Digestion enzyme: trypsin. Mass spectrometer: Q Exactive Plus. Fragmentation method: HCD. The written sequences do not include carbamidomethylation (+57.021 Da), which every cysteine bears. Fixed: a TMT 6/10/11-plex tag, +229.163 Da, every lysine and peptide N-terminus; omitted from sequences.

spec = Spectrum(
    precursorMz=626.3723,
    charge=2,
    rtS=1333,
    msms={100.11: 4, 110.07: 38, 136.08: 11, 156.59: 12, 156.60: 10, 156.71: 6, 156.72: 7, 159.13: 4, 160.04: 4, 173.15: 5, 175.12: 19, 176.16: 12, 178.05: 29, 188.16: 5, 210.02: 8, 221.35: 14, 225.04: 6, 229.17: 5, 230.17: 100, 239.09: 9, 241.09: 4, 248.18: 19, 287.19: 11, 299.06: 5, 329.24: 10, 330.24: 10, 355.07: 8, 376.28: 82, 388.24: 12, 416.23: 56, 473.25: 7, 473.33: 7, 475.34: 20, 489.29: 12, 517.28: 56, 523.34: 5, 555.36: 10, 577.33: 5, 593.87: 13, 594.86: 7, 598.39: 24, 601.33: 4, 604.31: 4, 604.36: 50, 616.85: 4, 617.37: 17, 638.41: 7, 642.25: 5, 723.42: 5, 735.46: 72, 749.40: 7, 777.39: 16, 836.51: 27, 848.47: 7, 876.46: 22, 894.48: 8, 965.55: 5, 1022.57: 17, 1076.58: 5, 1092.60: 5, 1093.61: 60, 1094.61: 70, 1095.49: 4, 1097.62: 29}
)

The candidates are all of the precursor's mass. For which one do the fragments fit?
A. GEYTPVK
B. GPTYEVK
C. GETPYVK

Answer C: GETPYVK.

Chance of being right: 99%
Marked peaks:
ion	m/z
cleaved tag	230.17
y1	376.28
y4	735.46
b3	517.28
b2	416.23
y5	836.51
b6	876.46
y2	475.34
p-H2O++	617.37
b5	777.39
a2	388.24
a3	489.29
Imm-Y	136.08
b1	287.19
a6	848.47
a5	749.40
y3	638.41
y6	965.55